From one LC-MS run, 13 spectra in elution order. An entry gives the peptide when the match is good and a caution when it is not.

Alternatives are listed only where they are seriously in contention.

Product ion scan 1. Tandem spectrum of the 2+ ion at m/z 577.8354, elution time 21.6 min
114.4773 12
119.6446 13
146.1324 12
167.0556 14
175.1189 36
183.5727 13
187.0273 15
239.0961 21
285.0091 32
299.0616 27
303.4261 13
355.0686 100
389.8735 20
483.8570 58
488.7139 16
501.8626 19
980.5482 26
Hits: unassigned

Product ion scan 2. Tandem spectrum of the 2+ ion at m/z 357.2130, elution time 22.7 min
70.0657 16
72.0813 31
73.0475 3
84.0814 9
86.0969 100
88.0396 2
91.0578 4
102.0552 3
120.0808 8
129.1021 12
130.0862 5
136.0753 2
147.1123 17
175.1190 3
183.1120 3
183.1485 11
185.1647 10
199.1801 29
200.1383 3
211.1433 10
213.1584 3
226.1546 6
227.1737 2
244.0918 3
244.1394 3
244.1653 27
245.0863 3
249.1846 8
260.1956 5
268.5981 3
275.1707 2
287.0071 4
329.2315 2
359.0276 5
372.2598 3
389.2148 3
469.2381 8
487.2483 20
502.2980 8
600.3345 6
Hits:
1. LVEAGPK 60%
Explained peaks:
70.0657 → imm(P)
72.0813 → imm(V)
84.0814 → imm(K-NH3)
86.0969 → imm(L/I)
102.0552 → imm(E)
129.1021 → y1-H2O
130.0862 → y1-NH3
147.1123 → y1
185.1647 → a2
213.1584 → b2
226.1546 → y2-H2O
244.1653 → y2
600.3345 → y6

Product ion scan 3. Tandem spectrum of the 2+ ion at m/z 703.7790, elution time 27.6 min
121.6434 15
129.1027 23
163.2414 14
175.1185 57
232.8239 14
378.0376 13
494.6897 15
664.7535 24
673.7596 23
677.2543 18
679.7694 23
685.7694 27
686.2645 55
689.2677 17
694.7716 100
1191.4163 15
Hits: not identified

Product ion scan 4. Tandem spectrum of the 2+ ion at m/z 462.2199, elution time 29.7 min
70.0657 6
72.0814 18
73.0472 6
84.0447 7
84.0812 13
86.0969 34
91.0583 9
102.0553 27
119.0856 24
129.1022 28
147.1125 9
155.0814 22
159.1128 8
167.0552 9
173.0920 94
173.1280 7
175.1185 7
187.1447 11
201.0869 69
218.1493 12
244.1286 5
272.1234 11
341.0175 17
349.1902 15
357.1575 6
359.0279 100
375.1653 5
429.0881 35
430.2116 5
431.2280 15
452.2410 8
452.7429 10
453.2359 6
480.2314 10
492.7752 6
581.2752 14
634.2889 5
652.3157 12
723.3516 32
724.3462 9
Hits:
1. EMVQSMAK 35%
Explained peaks:
72.0814 → imm(V)
84.0447 → imm(E-H2O)
84.0812 → imm(K-NH3)
102.0553 → a1
129.1022 → y1-H2O
147.1125 → y1
218.1493 → y2
349.1902 → y3

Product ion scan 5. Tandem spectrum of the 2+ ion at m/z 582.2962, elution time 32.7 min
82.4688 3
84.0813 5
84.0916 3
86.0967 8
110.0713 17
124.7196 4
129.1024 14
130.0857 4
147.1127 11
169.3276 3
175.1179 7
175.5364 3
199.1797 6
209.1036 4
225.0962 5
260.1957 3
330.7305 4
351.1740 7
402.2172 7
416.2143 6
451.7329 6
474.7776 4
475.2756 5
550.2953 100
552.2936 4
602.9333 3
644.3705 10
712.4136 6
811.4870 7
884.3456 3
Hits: unidentified

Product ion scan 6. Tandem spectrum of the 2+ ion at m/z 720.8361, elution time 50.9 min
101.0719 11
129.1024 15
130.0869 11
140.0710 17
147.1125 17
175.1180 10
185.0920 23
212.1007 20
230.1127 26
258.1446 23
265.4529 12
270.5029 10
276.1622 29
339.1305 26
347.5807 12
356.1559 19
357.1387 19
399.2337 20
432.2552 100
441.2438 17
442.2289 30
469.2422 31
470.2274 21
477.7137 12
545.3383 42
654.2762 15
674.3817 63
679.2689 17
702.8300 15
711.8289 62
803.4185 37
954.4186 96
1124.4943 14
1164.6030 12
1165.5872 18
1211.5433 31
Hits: none found

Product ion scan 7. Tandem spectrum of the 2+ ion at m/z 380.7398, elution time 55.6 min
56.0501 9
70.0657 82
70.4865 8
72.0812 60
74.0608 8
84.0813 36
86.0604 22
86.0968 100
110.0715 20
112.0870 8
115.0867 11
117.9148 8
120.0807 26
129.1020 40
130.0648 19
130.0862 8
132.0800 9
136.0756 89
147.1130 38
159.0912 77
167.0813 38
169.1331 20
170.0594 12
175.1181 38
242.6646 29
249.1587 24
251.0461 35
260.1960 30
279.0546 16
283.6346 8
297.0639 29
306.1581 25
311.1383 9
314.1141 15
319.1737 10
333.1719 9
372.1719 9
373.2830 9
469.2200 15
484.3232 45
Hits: no confident match

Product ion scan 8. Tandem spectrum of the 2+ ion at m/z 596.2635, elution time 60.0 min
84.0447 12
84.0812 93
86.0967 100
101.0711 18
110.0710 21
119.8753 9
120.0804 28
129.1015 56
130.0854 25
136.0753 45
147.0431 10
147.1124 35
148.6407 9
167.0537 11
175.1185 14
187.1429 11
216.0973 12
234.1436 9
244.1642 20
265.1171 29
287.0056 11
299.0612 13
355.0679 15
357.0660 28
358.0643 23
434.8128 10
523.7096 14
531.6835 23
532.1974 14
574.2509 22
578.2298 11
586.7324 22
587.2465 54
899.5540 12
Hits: no reliable match

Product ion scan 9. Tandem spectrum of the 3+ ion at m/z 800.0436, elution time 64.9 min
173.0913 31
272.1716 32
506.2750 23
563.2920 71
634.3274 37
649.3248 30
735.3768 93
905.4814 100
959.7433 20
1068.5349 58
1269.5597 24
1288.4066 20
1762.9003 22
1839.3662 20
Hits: no peptide assigned

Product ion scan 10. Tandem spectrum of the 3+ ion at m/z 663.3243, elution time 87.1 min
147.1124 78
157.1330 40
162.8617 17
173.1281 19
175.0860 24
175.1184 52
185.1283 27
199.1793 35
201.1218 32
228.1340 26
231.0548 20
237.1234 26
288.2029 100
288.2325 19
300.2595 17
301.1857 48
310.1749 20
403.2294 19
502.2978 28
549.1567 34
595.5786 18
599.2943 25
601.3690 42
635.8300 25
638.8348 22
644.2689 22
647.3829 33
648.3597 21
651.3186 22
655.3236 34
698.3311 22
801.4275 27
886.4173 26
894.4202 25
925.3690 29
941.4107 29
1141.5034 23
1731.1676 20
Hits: no reliable match

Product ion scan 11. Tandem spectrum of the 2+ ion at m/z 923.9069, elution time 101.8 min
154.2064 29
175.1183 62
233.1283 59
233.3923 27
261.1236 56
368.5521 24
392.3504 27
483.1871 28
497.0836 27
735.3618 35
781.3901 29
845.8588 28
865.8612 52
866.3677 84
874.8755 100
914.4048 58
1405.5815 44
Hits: unassigned

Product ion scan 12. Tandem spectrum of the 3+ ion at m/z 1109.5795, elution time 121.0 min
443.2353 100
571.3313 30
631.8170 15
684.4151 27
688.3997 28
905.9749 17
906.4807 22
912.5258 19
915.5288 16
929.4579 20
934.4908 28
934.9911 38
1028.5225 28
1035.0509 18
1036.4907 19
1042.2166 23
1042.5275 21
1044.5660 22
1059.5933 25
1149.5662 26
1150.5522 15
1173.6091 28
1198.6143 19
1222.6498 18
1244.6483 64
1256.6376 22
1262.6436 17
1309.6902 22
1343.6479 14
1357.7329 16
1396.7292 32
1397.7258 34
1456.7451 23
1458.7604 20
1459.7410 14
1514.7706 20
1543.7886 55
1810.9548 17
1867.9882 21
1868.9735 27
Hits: unidentified

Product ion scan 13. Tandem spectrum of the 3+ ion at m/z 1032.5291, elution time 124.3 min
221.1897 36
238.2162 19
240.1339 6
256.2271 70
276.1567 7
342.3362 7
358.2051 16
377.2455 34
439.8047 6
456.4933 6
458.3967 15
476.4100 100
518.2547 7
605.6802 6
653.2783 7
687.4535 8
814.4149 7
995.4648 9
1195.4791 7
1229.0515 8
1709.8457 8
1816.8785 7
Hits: unknown

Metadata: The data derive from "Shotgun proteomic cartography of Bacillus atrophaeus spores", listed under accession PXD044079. Origin (species): Bacillus atrophaeus ATCC 9372. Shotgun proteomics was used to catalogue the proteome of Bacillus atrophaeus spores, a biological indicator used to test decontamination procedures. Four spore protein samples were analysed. Experimental condition: strain: ATCC 9372; material: spores; extract: SDS-PAGE single band, trypsin digest. Peptides were produced with trypsin as the protease. The mass spectrometer was Q Exactive HF.